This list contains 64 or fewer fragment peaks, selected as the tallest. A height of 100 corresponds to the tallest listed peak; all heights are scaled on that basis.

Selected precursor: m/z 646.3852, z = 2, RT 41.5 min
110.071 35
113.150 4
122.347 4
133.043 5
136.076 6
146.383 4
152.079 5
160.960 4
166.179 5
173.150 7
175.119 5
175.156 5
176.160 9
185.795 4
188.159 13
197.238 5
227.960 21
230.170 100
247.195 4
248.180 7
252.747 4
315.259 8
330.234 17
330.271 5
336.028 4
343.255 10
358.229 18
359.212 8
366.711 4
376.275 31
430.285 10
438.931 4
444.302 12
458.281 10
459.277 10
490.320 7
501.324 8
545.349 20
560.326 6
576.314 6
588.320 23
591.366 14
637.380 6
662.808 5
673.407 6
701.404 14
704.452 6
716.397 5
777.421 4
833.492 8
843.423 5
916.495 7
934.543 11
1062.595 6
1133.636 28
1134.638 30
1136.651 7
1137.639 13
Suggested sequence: (+229.16)-QTELTNK(+229.16) (prob. 99%)
Precursor mass error: +0.7 ppm; Matched intensity: 43%; Backbone bonds with an ion: 6 of 6; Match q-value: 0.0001; Protein match: Transcription-associated protein 1 (Nipped-A, Q8I8U7); Order not shown by the fragments: none
Fragment annotation: 230.170 = cleaved tag, 330.234 = a1, 358.229 = b1, 376.275 = y1, 459.277 = b2, 490.320 = y2, 560.326 = a3, 588.320 = b3, 591.366 = y3, 637.380 = precursor-H2O++, 673.407 = a4, 701.404 = b4, 704.452 = y4, 833.492 = y5, 916.495 = b6, 934.543 = y6

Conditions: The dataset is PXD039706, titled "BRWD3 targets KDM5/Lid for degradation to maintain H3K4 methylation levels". The specimen is from Drosophila melanogaster. Experimental condition: material: embryos; time: 18-24 h after egg laying; extract: anti-HA immunoprecipitation; mixed conditions: BRWD3-HA IP and Oregon-R control IP, 3 replicates each. Peptides were generated by digestion with trypsin. The fragmentation method was HCD, and the measurements were made on Orbitrap Fusion.